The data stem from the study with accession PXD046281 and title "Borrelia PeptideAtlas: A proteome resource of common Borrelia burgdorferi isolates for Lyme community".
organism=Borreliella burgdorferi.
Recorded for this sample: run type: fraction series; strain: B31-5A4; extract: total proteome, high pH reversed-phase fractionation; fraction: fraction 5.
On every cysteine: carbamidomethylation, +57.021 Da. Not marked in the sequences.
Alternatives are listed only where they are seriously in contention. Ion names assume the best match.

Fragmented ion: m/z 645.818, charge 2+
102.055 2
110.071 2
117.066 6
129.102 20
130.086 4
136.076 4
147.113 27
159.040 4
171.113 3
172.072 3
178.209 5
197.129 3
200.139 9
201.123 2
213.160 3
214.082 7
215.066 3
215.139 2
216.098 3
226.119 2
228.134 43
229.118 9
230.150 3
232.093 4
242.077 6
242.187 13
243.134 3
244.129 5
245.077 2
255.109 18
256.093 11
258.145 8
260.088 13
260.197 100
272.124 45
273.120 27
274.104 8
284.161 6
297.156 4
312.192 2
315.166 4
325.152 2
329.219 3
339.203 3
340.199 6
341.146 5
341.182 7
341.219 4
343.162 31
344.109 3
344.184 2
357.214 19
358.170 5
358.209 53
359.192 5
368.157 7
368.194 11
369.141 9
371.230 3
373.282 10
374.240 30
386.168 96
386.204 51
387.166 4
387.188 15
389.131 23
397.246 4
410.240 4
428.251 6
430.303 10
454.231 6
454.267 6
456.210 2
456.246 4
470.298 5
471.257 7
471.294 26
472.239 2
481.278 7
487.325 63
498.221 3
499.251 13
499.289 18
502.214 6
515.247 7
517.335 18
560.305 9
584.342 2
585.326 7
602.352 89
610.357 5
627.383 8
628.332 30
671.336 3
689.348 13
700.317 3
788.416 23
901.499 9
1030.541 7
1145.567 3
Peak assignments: y2 at 260.197; a3 at 358.209; b3 at 386.204; internal-DNL at 343.162; y3 at 374.240; y1 at 147.113; y1-H2O at 129.102; y3-NH3 at 357.214; y6 at 689.348; y2-H2O at 242.187; b3-H2O at 368.194; y5 at 560.305; y4-H2O at 471.257; y1-NH3 at 130.086; y6-H2O at 671.336; b1 at 171.113; y4-NH3 at 472.239; imm. E at 102.055; b4-NH3 at 456.210
Proposed peptide: [Acetyl]-KQSSEEADNLK (prob. 85%)
PTMs: acetylation on the N-terminus
Chemical formula: C52H87N15O23
Monoisotopic mass: 1289.6099 Da
Bonds covered: 7 of 10
Neutral mass: 1289.621 Da
Order not shown by the fragments: Q2-S3, S4-E5, A7-D8